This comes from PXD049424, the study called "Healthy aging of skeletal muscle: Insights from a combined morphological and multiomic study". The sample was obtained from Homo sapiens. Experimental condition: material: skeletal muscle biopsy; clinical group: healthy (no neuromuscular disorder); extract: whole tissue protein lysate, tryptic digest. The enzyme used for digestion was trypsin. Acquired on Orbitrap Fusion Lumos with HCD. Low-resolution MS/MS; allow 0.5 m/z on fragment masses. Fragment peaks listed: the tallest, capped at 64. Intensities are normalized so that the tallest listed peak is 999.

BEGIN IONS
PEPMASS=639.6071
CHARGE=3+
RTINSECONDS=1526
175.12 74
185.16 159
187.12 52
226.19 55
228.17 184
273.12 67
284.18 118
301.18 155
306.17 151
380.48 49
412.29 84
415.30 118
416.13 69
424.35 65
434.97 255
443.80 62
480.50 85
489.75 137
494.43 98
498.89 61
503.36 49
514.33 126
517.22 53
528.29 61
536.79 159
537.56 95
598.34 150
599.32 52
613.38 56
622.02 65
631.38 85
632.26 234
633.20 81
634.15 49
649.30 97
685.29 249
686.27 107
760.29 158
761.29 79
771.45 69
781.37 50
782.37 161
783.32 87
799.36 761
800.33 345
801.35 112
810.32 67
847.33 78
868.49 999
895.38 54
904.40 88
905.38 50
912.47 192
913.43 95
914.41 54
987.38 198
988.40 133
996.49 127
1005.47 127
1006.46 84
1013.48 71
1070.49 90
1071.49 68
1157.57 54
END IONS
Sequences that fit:
#1 HYDTDQSGTINSYEMR - confident, 99%
Mods: none | Chemical formula: C79H117N23O31S | Theoretical neutral mass: 1915.8007 Da | Explained intensity: 58% | Organism: Homo sapiens | Measured neutral mass: 1915.799 Da | Residues whose order the peaks leave open: H1-Y2, D3-T4, Y13-E14
Peak assignments: 799.36: y6 | 800.33: y6 13C | 685.29: y5 | 632.26: b5 | 987.38: b9-H2O | 912.47: y7 | 782.37: y6-NH3 | 760.29: b6 | 301.18: b2 | 306.17: y2 | 598.34: y4 | 988.40: b9-H2O 13C | 996.49: y8-NH3 | 1005.47: b9 | 686.27: y5 13C | 494.43: b9-H2O²⁺ | 913.43: y7 13C | 1070.49: y9 | 904.40: b8 | 783.32: y6-NH3 13C | 1006.46: b9 13C | 633.20: b5 13C | 761.29: b6 13C | 847.33: b7 | 175.12: y1 | 1013.48: y8 | 1071.49: y9 13C | 273.12: a2 | 424.35: b7²⁺ | 443.80: b8-H2O²⁺ | 1157.57: y10 | 895.38: y7-NH3 | 517.22: b4 | 599.32: y4 13C | 781.37: y6-H2O | 905.38: b8 13C | 503.36: b9²⁺